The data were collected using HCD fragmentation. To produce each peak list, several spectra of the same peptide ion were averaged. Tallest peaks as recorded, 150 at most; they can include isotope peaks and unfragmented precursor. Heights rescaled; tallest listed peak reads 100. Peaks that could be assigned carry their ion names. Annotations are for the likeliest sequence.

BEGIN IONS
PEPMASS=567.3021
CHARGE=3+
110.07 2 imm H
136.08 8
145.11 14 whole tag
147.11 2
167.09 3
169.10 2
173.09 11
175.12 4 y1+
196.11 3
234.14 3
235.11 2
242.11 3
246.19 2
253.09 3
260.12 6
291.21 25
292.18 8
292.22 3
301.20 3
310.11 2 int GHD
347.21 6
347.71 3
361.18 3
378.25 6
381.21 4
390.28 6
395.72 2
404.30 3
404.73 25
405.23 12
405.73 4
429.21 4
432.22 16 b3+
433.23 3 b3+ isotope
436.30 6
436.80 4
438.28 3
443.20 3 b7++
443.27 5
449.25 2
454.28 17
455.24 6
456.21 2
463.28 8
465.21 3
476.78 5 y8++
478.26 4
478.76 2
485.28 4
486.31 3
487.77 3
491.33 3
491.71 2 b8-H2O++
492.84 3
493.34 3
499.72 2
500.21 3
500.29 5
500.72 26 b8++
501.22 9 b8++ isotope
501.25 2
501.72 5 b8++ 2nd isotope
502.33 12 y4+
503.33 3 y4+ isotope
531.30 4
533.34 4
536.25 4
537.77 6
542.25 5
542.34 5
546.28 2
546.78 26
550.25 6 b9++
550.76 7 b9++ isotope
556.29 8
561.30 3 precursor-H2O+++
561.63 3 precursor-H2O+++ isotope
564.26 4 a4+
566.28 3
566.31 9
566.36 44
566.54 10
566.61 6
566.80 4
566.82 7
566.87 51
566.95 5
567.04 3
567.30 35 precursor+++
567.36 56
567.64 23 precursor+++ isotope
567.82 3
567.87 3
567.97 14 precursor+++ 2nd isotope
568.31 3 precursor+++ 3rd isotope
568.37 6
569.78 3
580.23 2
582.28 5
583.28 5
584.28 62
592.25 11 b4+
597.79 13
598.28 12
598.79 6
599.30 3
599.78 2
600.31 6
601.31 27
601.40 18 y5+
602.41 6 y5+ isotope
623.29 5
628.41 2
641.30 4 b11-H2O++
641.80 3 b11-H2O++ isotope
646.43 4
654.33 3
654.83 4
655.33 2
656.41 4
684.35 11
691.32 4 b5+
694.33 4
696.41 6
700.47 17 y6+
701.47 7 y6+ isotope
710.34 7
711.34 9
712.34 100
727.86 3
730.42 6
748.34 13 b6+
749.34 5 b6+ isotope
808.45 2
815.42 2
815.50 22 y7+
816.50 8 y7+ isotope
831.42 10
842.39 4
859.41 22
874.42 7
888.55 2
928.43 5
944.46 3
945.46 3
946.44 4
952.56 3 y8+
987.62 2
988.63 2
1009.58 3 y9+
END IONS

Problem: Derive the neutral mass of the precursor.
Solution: Mass (neutral) 1698.884 Da, computed as (m/z − 1.00728) × 3.

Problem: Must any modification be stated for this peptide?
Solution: Yes, the following: an iTRAQ 4-plex tag on the N-terminus and carbamidomethylation on C4.

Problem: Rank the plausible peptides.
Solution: (itraq4)-ATDC(cam)VGHDVVTLLR, 99%